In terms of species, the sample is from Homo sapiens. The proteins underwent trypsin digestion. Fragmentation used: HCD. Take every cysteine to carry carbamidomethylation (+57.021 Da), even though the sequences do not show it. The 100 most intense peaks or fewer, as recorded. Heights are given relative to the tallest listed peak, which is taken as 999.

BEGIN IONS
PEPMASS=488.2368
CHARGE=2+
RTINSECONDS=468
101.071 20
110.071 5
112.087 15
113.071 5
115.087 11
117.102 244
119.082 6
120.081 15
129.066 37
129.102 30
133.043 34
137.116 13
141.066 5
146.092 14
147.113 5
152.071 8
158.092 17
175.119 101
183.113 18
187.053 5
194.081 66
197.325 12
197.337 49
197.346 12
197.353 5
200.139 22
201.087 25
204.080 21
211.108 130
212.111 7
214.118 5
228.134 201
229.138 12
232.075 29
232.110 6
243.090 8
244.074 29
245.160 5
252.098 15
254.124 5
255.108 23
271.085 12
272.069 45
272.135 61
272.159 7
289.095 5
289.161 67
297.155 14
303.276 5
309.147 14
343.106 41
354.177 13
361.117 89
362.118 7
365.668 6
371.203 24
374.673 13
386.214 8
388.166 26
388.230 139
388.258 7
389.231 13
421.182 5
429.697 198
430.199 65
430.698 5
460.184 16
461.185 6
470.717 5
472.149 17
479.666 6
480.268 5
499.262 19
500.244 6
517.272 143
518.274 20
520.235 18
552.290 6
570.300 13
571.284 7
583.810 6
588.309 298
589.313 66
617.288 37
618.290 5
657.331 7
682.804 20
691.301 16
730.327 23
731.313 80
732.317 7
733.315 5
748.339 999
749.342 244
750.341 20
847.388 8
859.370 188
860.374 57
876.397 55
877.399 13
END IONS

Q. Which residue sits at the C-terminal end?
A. Arginine, i.e. R.

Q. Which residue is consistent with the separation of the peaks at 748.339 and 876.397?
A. Spacing 128.058 -> glutamine (Q), residue mass 128.059.

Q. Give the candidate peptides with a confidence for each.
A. {"VQCAEVNR": 0.99}

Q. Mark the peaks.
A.
imm. Q 101.071
imm. R-NH3 112.087
imm. C(cam) 133.043
y1-NH3 158.092
y1 175.119
a2 200.139
int AE 201.087
int CA-CO 204.080
b2-NH3 211.108
b2-NH3 isotope 212.111
int VN 214.118
b2 228.134
b2 isotope 229.138
int CA 232.075
y2-NH3 272.135
int QC 289.095
y2 289.161
int CAE-H2O 343.106
int CAE 361.117
int CAE isotope 362.118
y6-H2O++ 365.668
y3-NH3 371.203
y6++ 374.673
b3 388.166
y3 388.230
y3 isotope 389.231
y7-H2O++ 429.697
y7-H2O++ isotope 430.199
y7-H2O++ 2nd isotope 430.698
int CAEV 460.184
int CAEV isotope 461.185
y4-H2O 499.262
y4-NH3 500.244
y4 517.272
y4 isotope 518.274
y5-H2O 570.300
y5-NH3 571.284
y5 588.309
y5 isotope 589.313
y6-H2O 730.327
y6-NH3 731.313
y6-NH3 isotope 732.317
y6-NH3 2nd isotope 733.315
y6 748.339
y6 isotope 749.342
y6 2nd isotope 750.341
y7-NH3 859.370
y7-NH3 isotope 860.374
y7 876.397
y7 isotope 877.399